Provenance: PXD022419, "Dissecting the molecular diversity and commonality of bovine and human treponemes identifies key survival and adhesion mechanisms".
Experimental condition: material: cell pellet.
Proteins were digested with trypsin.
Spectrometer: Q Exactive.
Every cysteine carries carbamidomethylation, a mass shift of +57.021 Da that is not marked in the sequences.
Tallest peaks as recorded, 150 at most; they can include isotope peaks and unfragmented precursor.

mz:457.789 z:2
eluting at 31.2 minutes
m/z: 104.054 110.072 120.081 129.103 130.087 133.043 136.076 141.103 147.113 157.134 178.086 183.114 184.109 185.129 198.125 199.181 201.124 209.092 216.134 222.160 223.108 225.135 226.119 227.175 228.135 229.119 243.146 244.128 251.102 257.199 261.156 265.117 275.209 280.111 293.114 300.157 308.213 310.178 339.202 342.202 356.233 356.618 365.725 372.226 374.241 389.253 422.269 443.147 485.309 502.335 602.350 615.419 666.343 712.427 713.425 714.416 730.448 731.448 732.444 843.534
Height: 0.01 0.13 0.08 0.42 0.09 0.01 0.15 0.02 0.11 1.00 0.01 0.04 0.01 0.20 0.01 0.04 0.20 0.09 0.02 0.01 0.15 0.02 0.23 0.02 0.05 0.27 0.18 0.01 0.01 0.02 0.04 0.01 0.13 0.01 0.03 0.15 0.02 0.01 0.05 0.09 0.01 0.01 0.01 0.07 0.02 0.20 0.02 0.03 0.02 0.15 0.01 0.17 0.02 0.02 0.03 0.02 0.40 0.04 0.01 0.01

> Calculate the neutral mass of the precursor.
M = (m/z − 1.00728) × 2 = 913.563 Da.

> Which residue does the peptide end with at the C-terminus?
K = lysine.

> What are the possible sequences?
- ALDLLNKK [0.99]

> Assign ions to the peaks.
{"129.103": "y1-H2O", "130.087": "y1-NH3", "147.113": "y1", "157.134": "a2", "185.129": "b2", "199.181": "internal LL-CO", "201.124": "internal LD-CO", "227.175": "internal LL", "228.135": "internal LN", "229.119": "internal LD", "243.146": "internal NK", "257.199": "y2-H2O", "275.209": "y2", "300.157": "b3", "308.213": "y5++", "342.202": "internal LDL", "356.233": "internal LNK", "365.725": "y6++", "372.226": "y3-NH3", "389.253": "y3", "422.269": "y7++", "485.309": "y4-NH3", "502.335": "y4", "615.419": "y5", "712.427": "y6-H2O", "713.425": "y6-NH3", "730.448": "y6", "731.448": "y6 isotope", "843.534": "y7"}